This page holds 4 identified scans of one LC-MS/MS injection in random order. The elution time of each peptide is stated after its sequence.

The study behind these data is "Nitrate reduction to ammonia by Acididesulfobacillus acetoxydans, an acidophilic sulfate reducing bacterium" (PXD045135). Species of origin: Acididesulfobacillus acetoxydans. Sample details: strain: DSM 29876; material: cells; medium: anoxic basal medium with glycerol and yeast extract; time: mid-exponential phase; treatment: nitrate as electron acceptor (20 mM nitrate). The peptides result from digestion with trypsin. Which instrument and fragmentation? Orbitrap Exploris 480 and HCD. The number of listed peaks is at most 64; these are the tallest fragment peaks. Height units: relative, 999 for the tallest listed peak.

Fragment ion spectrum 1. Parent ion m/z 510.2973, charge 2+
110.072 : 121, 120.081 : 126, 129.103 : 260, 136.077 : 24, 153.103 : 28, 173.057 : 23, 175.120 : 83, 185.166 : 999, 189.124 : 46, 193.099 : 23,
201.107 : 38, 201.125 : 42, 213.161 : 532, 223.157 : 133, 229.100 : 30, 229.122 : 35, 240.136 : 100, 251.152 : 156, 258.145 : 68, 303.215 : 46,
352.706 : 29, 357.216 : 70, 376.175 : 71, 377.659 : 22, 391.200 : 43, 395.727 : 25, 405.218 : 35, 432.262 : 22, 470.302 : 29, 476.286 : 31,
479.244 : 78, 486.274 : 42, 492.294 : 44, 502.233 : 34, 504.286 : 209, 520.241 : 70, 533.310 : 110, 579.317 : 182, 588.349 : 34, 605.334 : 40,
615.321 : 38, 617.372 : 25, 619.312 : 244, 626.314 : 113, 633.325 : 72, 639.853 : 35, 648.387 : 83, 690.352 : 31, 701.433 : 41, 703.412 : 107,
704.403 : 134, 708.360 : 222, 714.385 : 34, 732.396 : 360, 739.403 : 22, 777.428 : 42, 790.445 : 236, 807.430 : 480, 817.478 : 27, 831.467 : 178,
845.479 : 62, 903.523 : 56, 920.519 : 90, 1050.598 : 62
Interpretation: VLVEKFDIG
Match confidence: 99%
Ion assignments: 185.166 a2 | 213.161 b2 | 807.430 y7 | 708.360 y6 | 504.286 VEKF internal | 579.317 y5 | 831.467 b7 | 120.081 imm(F) | 240.136 EK-H2O internal | 920.519 y8 | 520.241 EKFD internal | 357.216 VEK internal | 258.145 EK internal | 189.124 y2 | 391.200 KFD internal | 405.218 EKF internal | 690.352 y6-H2O | 470.302 LVEK internal
Elution time: 26.7 minutes

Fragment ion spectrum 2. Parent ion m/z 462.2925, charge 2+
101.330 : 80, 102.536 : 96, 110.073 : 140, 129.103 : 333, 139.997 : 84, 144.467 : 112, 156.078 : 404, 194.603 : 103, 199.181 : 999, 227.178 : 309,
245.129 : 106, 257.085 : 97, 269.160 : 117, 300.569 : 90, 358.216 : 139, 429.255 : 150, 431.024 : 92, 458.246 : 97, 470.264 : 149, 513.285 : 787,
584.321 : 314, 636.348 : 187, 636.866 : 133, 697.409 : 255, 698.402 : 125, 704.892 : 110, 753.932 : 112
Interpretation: LIIAPFLH
Match confidence: 99%
Ion assignments: 199.181 a2 | 513.285 y4 | 156.078 y1 | 584.321 y5 | 227.178 b2 | 697.409 y6 | 429.255 IAPF internal | 110.073 imm(H) | 358.216 PFL internal | 269.160 y2 | 245.129 PF internal
Elution time: 35.1 minutes

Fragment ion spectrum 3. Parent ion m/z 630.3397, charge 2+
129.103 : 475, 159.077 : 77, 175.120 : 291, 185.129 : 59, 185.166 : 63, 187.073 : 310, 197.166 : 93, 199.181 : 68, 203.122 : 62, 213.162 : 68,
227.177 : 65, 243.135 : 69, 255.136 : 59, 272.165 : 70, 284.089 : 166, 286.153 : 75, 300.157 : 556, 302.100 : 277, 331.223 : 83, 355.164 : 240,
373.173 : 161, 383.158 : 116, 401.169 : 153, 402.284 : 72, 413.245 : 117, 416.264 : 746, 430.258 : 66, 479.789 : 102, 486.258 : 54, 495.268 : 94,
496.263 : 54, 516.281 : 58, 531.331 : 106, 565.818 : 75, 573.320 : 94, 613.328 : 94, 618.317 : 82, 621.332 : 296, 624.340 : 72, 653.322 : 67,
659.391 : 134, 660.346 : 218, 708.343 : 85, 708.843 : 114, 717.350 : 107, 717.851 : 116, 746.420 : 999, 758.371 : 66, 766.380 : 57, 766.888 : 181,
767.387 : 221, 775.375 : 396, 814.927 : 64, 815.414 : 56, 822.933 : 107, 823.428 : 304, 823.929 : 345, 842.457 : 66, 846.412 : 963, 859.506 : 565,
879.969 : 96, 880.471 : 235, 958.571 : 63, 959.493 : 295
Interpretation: EGDVISQEVRK
Match confidence: 99%
Ion assignments: 746.420 y6 | 859.506 y7 | 129.103 y1-H2O | 187.073 b2 | 621.332 precursor-H2O²⁺ | 302.100 b3 | 284.089 b3-H2O | 373.173 a4 | 401.169 b4 | 659.391 y5 | 383.158 b4-H2O | 531.331 y4 | 479.789 y8²⁺ | 159.077 a2 | 565.818 y10²⁺ | 402.284 y3 | 430.258 y7²⁺ | 958.571 y8
Elution time: 16.0 minutes

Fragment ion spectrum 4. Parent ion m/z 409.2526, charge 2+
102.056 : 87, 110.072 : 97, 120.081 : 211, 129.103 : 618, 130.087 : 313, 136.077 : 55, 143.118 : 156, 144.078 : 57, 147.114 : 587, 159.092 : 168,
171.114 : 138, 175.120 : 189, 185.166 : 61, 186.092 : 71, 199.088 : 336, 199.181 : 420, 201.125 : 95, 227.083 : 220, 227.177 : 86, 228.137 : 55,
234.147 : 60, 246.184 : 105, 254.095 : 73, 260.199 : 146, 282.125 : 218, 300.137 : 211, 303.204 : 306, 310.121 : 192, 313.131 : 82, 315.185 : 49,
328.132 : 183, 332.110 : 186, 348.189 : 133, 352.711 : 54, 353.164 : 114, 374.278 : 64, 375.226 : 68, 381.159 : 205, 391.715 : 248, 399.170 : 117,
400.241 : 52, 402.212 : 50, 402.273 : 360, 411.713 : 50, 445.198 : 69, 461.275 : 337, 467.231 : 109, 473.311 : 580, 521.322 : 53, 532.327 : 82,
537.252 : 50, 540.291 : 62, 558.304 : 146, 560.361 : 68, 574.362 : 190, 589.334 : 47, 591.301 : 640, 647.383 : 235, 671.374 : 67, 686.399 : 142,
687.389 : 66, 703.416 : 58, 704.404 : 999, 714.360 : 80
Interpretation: IGSWKVK
Match confidence: 99%
Ion assignments: 704.404 y6 | 129.103 y1-H2O | 147.114 y1 | 130.087 y1-NH3 | 647.383 y5 | 159.092 imm(W) | 143.118 a2 | 686.399 y6-H2O | 171.114 b2 | 246.184 y2 | 560.361 y4 | 687.389 y6-NH3 | 374.278 y3 | 352.711 y6²⁺ | 400.241 precursor-H2O²⁺
Elution time: 14.1 minutes